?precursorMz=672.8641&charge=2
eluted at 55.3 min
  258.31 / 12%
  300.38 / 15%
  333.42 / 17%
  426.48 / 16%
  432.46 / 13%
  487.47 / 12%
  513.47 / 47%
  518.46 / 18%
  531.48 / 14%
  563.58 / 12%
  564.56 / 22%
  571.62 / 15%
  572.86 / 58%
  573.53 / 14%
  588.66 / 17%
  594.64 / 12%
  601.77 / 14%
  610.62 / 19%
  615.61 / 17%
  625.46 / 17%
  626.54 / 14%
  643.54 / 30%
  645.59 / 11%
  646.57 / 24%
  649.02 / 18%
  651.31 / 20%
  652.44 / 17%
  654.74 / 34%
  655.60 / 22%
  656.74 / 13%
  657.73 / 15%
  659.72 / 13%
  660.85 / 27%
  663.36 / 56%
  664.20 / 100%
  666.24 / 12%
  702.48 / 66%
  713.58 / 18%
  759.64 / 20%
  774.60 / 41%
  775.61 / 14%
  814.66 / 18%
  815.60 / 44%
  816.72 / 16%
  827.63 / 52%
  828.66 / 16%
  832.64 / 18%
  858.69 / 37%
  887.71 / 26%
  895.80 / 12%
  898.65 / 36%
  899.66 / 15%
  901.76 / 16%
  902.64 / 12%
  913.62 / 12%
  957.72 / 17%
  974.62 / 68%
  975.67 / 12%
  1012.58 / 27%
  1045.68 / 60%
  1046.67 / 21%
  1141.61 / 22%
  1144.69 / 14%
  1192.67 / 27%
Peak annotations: 426.48 y(3)+; 513.47 y(4)+; 713.58 y(6)+; 827.63 y(7)+; 898.65 y(8)+; 1045.68 y(9)+; 1144.69 y(10)+; 572.86 y(10)++; 300.38 b(3)+; 518.46 b(5)+; 832.64 b(8)+; 1192.67 b(11)+; 702.48 b(7)-NH3+; 814.66 b(8)-H2O+; 815.60 b(8)-NH3+; 901.76 b(9)-H2O+; 664.20 precursor-H2O++; 816.72 b(8)-NH3+ M+1; 828.66 y(7)+ M+1; 899.66 y(8)+ M+1; 1046.67 y(9)+ M+1
Assignment: SLVFANSISC(cam)IK(+6) (high)
Modified residues: carbamidomethylation on C10 and a heavy SILAC label on K12
Molecular formula: C53[13C]6H99N15O18S
Calculated monoisotopic mass: 1343.7215 Da
Intensity explained: 44%
Backbone bonds with an ion: 8 of 11
Protein: ATP-dependent RNA helicase DDX24 (DDX24, Q9GZR7)
Precursor neutral mass: 1343.714 Da
Order taken from the database: S1-L2, S7-I8, C10-I11

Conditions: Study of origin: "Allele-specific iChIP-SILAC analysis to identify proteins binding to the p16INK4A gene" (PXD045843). The sample comes from Homo sapiens. Recorded for this sample: strain: HCT116; material: cells; treatment: anti-FLAG immunoprecipitation (iChIP of p16INK4A locus). Digested with trypsin. Instrument: LTQ Orbitrap Velos; fragmentation: CID. Fragment m/z values are accurate only to about 0.5.